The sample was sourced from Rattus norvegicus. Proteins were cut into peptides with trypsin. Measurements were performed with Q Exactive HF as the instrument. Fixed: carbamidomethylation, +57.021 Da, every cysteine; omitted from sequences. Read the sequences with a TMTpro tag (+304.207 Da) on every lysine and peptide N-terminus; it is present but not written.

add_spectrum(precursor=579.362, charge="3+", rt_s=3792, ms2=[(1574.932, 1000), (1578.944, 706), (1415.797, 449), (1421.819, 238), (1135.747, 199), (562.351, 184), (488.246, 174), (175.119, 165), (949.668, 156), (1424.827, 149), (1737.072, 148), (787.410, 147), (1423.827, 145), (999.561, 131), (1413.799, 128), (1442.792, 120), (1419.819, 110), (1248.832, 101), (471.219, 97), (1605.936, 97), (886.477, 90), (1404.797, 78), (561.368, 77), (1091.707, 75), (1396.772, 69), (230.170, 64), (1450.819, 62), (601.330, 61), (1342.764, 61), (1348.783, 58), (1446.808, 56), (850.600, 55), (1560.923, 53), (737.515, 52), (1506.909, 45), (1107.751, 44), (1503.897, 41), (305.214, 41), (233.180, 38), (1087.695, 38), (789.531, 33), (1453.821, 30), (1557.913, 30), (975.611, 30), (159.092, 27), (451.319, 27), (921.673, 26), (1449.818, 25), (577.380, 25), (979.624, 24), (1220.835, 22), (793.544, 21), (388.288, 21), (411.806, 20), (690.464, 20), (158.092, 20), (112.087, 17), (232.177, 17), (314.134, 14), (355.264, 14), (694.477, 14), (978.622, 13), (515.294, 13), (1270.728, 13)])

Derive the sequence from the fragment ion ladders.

The precursor m/z of 579.362 at charge 3+ translates to a neutral mass of 1735.064 Da.

y ions, from the C-terminus, starting at water plus a proton (19.018):
y1 175.119: +156.101 = R
y(n) 488.246: +313.127 = an unresolved gap
y(n) 601.330: +113.084 = L/I
y(n) 787.410: +186.080 = W
y(n) 886.477: +99.067 = V
y(n) 999.561: +113.084 = L/I
From the last y ion to the intact peptide (MH+): 736.51 = K(+304.21) with the terminal +304.21

In the b series, reading runs from the N-terminus and begins at a proton (1.007):
b1 737.515: +736.508 = K(+304.21) with the terminal +304.21
b2 850.600: +113.085 = L/I
b3 949.668: +99.068 = V
b4 1135.747: +186.079 = W
b5 1248.832: +113.085 = L/I

Together the steps give KLVWL<gap 313.127>R, with each open stretch written as its mass. Leu and Ile weigh the same, so both are written L.

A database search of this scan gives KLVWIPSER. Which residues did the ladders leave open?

313.127 Da is PSE, whose residues add up to 313.127.
The whole peptide comes to 1735.064 Da, against 1735.064 measured.

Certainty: 99%
Fragment ions:
175.119,y1
488.246,y4
601.330,y5
787.410,y6
886.477,y7
999.561,y8
737.515,b1
850.600,b2
949.668,b3
1135.747,b4
1248.832,b5
158.092,y1-NH3
471.219,y4-NH3
921.673,a3
1107.751,a4
1220.835,a5
314.134,internal PSE
112.087,imm. R-NH3
159.092,imm. W
305.214,intact tag